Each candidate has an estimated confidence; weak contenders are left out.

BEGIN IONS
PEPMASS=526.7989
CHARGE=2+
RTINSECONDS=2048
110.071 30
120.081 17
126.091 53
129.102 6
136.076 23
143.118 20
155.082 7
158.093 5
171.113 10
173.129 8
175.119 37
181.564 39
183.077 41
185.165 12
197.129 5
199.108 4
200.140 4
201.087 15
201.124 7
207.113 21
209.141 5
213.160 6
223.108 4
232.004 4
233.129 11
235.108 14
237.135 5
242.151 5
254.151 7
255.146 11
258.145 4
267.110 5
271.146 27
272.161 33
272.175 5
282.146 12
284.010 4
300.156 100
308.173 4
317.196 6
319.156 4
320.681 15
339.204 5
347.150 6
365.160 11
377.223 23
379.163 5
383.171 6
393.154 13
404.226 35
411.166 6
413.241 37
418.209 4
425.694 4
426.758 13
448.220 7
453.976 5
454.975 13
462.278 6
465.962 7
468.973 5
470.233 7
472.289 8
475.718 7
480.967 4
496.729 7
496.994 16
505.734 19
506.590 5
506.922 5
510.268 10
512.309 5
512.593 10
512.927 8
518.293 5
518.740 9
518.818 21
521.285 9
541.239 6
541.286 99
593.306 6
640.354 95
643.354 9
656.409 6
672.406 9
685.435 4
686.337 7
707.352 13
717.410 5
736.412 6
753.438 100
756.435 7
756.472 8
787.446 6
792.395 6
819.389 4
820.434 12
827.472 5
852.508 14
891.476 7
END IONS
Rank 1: [+42.0106]-SAVLVHSAAR (90%)
Modified residues: acetylation on the N-terminus
Chemical formula: C45H77N15O14
Theoretical neutral mass: 1051.5774 Da
Precursor mass error: +5.5 ppm
Bond coverage: 8 of 9
Measured neutral mass: 1051.583 Da
Order taken from the database: none
Peak labels: 300.156 b3 | 753.438 y7 | 541.286 y5 | 640.354 y6 | 183.077 b2-H2O | 175.119 y1 | 413.241 b4 | 404.226 y4 | 272.161 a3 | 110.071 imm. H | 271.146 y5++ | 377.223 y7++ | 143.118 internal-AV-CO | 320.681 y6++ | 201.087 b2 | 852.508 y8 | 426.758 y8++ | 282.146 b3-H2O | 185.165 internal-VL-CO | 171.113 internal-AV | 462.278 y9++ | 213.160 internal-VL | 317.196 y3 | 158.093 y1-NH3 | 512.309 b5 | 237.135 internal-VH | 209.141 internal-VH-CO

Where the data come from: The analysed material came from Saccharomyces cerevisiae. Conditions of this sample: material: cells; medium: medium lacking leucine and uracil. Cleavage enzyme: trypsin. Fragment spectra were generated by HCD and measured on Orbitrap Eclipse.